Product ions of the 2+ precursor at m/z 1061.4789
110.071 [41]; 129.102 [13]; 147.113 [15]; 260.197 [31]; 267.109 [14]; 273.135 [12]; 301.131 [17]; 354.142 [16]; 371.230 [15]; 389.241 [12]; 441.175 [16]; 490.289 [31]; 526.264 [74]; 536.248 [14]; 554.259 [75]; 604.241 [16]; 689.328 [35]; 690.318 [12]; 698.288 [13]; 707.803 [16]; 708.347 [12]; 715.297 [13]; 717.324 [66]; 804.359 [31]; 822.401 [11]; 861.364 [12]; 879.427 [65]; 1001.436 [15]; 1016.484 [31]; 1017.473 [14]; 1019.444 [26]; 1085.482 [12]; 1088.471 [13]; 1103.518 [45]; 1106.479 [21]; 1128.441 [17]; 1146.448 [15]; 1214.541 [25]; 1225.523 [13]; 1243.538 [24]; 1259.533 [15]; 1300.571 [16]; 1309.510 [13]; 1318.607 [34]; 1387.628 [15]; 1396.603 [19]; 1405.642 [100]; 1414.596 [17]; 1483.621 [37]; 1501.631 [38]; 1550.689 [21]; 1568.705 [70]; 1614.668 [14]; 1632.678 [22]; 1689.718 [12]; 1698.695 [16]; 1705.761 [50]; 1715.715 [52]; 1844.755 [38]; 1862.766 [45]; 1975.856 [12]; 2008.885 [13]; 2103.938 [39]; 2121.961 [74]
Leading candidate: LSSEHYSSQSHGNSMTELK (99%)
Chemical formula: C87H136N26O34S | Precursor mass error: -0.0 ppm | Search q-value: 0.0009 | Protein's organism: Homo sapiens | Observed mass: 2120.943 Da
Peaks accounted for:
mz,ion
110.071,imm H
129.102,y1-H2O+
147.113,y1+
260.197,y2+
267.109,EH internal
273.135,HY-CO internal
301.131,HY internal
354.142,SEH internal
371.230,y3-H2O+
389.241,y3+
441.175,SSEH internal
490.289,y4+
526.264,a5+
536.248,b5-H2O+
554.259,b5+
689.328,a6+
707.803,b13++
717.324,b6+
804.359,b7+
822.401,y7+
879.427,y8+
1001.436,b9-H2O+
1016.484,y9+
1019.444,b9+
1088.471,b10-H2O+
1103.518,y10+
1106.479,b10+
1214.541,y11-NH3+
1225.523,b11-H2O+
1243.538,b11+
1300.571,b12+
1318.607,y12+
1387.628,y13-H2O+
1396.603,b13-H2O+
1405.642,y13+
1414.596,b13+
1483.621,b14-H2O+
1501.631,b14+
1550.689,y14-H2O+
1568.705,y14+
1614.668,b15-H2O+
1632.678,b15+
1705.761,y15+
1715.715,b16-H2O+
1844.755,b17-H2O+
1862.766,b17+
1975.856,b18+
2008.885,y18+
2121.961,precursor+

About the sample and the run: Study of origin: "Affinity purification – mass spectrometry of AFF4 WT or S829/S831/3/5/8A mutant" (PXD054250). The specimen is from Homo sapiens. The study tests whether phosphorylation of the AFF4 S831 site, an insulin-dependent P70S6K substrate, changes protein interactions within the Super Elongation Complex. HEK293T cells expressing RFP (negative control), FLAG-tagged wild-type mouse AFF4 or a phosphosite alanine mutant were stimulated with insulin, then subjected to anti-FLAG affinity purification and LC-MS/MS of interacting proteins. The proteins had been digested by trypsin. Data acquired on Orbitrap Fusion Lumos. Multiply charged fragments may be listed at their singly charged m/z, since the data were charge-deconvoluted.